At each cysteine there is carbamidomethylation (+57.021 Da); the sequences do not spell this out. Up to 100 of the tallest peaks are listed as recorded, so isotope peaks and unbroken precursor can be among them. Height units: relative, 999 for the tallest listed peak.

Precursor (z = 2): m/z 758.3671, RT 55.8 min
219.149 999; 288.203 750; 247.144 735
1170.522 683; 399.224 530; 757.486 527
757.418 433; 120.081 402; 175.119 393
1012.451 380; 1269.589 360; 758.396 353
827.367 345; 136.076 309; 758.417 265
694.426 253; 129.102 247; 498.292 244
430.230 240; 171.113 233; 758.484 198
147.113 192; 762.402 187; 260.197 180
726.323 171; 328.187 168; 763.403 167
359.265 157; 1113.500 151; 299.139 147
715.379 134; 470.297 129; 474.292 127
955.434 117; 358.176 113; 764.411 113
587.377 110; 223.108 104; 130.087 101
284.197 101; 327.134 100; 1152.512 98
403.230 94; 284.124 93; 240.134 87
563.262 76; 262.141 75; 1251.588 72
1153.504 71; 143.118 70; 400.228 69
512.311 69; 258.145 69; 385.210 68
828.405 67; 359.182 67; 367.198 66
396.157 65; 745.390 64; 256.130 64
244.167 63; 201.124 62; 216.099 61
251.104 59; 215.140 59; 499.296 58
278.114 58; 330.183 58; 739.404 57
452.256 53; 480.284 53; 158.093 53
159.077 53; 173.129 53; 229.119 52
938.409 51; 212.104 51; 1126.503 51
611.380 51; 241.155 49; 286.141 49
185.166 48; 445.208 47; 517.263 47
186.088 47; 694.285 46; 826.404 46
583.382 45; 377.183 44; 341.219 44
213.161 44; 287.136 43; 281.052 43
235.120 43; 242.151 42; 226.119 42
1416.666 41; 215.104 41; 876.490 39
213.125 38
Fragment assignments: {"175.119": "y1", "288.203": "y2", "563.262": "y4", "726.323": "y5", "827.367": "y6", "955.434": "y7", "1012.451": "y8", "1170.522": "y10", "1269.589": "y11", "1416.666": "y12", "247.144": "b2", "403.230": "b4", "1113.500": "b10", "158.093": "y1-NH3", "938.409": "y7-NH3", "1152.512": "y10-H2O", "1251.588": "y11-H2O", "219.149": "a2", "159.077": "internal GT", "186.088": "internal GQ", "201.124": "internal DL-CO", "216.099": "internal GTG", "229.119": "internal DL", "240.134": "internal VGT-H2O", "258.145": "internal VGT", "287.136": "internal TGQ", "120.081": "Imm-F", "136.076": "Imm-Y"}
Candidate sequences:
#1 VFVGTGQTYCDLR (high)
PTMs: only the fixed ones
Theoretical neutral mass: 1514.7188 Da
Precursor error: +0.6 ppm
Intensity explained: 45%
Cleavages seen: 12 of 12
Source protein: Signal recognition particle receptor subunit alpha (SRPRA, P08240)
Residues: 612-624
Organism: Homo sapiens
Precursor neutral mass: 1514.720 Da
Residues whose order the peaks leave open: none

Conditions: In terms of species, the sample is from Homo sapiens. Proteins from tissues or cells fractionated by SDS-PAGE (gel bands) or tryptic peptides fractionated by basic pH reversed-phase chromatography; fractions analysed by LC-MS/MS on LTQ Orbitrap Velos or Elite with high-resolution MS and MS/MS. Precursors were fragmented using HCD.